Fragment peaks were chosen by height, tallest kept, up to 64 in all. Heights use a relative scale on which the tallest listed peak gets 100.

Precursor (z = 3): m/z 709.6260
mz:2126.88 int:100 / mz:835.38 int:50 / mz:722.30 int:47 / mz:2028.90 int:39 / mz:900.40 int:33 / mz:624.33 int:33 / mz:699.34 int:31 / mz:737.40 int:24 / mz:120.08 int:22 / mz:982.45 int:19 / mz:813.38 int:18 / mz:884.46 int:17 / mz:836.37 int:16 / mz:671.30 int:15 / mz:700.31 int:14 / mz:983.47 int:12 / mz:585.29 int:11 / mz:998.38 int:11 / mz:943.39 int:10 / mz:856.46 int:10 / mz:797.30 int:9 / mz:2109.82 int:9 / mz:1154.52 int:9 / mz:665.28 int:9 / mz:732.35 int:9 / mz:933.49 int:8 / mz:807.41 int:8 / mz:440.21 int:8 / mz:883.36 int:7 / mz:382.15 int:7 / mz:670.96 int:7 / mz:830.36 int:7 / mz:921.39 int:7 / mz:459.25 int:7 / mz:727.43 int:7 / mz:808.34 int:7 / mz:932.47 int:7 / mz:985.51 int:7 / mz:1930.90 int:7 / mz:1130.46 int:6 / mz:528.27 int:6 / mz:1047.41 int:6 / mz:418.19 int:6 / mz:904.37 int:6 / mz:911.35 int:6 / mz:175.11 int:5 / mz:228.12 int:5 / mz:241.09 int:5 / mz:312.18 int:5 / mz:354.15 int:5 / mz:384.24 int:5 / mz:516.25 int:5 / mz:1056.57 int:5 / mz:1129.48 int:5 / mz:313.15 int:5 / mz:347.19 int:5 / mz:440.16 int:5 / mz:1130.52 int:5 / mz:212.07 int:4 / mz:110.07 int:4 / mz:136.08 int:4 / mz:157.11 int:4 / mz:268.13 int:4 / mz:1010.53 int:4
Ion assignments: {"b7": 835.38, "b6": 722.30, "y8-H3PO4": 900.40, "b6-H3PO4": 624.33, "y6-H3PO4": 699.34, "b7-H3PO4": 737.40, "imm F": 120.08, "b8": 982.45, "y7-H3PO4": 813.38, "y5-H3PO4": 585.29, "y8": 998.38, "y6": 797.30, "y3": 459.25, "y4-H3PO4": 528.27, "b7 2+": 418.19, "y7": 911.35, "y2": 312.18, "b9": 1129.48, "y1-H2O": 157.11}
Likeliest peptide: RLNS(ph)GNLFM(ox)SNNGS(ph)FHR [high]
Mods: phosphorylation on S4, oxidation on M9 and phosphorylation on S14
Cleavages seen: 8 of 16

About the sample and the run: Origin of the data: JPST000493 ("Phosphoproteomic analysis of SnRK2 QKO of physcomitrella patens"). Experimental condition: organism: Physcomitrella patens. The peptides result from digestion with trypsin. Instrument: TripleTOF 5600.